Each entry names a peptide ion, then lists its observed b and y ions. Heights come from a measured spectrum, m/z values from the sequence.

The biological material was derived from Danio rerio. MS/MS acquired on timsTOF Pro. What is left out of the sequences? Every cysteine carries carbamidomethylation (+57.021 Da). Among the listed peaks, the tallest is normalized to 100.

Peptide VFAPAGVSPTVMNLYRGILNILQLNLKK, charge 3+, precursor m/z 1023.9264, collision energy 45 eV
247.144[42] b2;275.208[42] y2;318.181[100] b3;388.292[15] y3;415.234[54] b4;485.326[28] y8++
486.271[76] b5;502.335[26] y4;543.293[34] b6;642.361[56] b7;729.393[12] b8;743.477[15] y6
843.525[15] y14++;856.561[21] y7;957.088[6] y16++;969.646[19] y8;1196.772[17] y10;1214.709[56] y21++
1264.243[28] y22++;1292.754[28] y23++;1376.799[25] y25++

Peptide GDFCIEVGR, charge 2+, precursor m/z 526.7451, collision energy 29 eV
320.124[49] b3;331.209[16] y3;460.251[84] y4;480.155[15] b4;573.336[100] y5;593.239[49] b5
733.366[72] y6;880.435[10] y7;995.461[45] y8

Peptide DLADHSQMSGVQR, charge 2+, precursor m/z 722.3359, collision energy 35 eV
459.267[75] y4;546.299[89] y5;552.241[100] b5;639.273[45] b6;767.332[27] b7;805.398[23] y7
892.431[64] y8;898.372[20] b8;1141.494[23] b11;1144.516[23] y10

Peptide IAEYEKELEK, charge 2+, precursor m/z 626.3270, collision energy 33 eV
276.155[39] y2;314.171[61] b3;389.239[57] y3;477.234[15] b4;518.282[94] y4;606.277[23] b5
646.377[91] y5;734.372[10] b6;775.420[49] y6;863.415[19] b7;938.483[44] y7;976.499[16] b8
1067.526[100] y8;1105.541[27] b9;1138.563[38] y9

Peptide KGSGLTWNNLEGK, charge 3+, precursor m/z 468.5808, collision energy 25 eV
204.134[19] y2;273.156[38] b3;330.177[7] b4;333.177[21] y3;422.719[32] b8++;443.261[49] b5
446.261[58] y4;544.309[77] b6;560.304[100] y5;674.347[41] y6;730.388[27] b7;844.431[34] b8
860.426[7] y7;958.474[7] b9

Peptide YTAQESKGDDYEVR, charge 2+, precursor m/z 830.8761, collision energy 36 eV
265.118[16] b2;274.187[41] y2;336.155[30] b3;403.230[30] y3;464.214[68] b4;566.293[83] y4
593.257[71] b5;680.289[33] b6;681.320[87] y5;808.384[100] b7;853.369[59] y7;865.405[16] b8
980.432[41] b9;981.464[43] y8;1068.496[80] y9;1095.459[26] b10;1197.538[13] y10;1325.597[33] y11
1387.565[14] b12;1396.634[55] y12

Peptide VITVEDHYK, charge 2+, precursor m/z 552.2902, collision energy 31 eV
213.160[5] b2;310.176[30] y2;314.207[14] b3;447.235[55] y3;562.262[37] y4;657.345[24] b6
691.305[100] y5;790.373[31] y6;794.404[4] b7;891.421[82] y7;1004.505[8] y8

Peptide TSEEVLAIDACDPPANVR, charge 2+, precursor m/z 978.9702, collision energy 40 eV
274.187[49] y2;388.230[29] y3;447.172[8] b4;546.241[16] b5;556.320[35] y5;653.373[15] y6
659.325[100] b6;730.362[33] b7;768.400[27] y7;843.446[13] b8;928.431[6] y8;958.473[17] b9
1029.510[7] b10;1114.495[6] y10;1227.579[7] y11

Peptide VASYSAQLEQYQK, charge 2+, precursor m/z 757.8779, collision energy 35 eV
258.145[100] b3;275.171[67] y2;421.208[63] b4;438.235[63] y3;508.240[61] b5;566.293[56] y4
695.336[60] y5;707.336[49] b7;808.420[79] y6;936.479[74] y7;949.463[54] b9;1007.516[16] y8
1094.548[16] y9;1240.584[100] b11;1257.611[37] y10;1415.680[42] y12

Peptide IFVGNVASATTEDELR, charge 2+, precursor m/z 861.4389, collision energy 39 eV
261.160[22] b2;288.203[28] y2;360.228[39] b3;417.246[49] y3;417.250[23] b4;531.293[76] b5
532.273[36] y4;630.361[100] b6;661.315[67] y5;701.398[41] b7;762.363[33] y6;859.467[19] b9
863.411[69] y7;934.448[24] y8;960.515[7] b10;1021.480[53] y9;1092.517[81] y10;1190.605[30] b12
1191.585[41] y11;1305.628[27] y12;1305.632[7] b13;1362.650[21] y13;1461.718[34] y14